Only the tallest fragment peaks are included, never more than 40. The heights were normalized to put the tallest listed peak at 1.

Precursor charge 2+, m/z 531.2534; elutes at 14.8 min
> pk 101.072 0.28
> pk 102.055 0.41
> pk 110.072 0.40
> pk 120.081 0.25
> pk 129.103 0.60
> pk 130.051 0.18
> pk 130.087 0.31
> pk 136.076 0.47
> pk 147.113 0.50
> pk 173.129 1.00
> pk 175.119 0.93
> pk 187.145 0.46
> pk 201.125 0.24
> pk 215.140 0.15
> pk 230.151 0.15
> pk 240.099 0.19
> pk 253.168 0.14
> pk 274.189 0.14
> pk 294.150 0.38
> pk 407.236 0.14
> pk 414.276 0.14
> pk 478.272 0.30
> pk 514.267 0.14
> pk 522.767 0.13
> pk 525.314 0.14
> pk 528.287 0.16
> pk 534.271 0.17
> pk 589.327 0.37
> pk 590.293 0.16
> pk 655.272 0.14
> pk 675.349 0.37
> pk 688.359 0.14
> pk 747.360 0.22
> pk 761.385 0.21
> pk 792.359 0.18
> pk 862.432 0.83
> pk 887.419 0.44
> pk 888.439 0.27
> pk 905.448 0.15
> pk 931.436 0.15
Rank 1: (pyro)-QSEQQALM(ox)K
Reliability: good
Other contenders: none
Mods: cyclisation to pyroglutamate on the N-terminus and oxidation on M8; Elemental formula: C43H72N12O17S; Error: +6.0 ppm; Matched intensity: 28%; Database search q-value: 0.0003; Source protein: Assembly factor CBP4 (CBP4, P37267); Location: 57-65; Measured neutral mass: 1060.492 Da
Fragment assignments:
- 101.072: imm Q
- 102.055: imm E
- 129.103: y(1)-H2O
- 130.087: y(1)-NH3
- 147.113: y(1)
- 230.151: y(2)-CH4SO
- 294.150: y(2)
- 407.236: y(3)
- 414.276: y(4)-CH4SO
- 478.272: y(4)
- 655.272: b(6)

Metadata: Organism(s): Saccharomyces cerevisiae. Conditions of this sample: material: mitochondria; genotype: fmp40 deletion; method: Orbitrap Exploris 480, DDA positive mode. Digestion protease: trypsin. Fragmentation mode: HCD.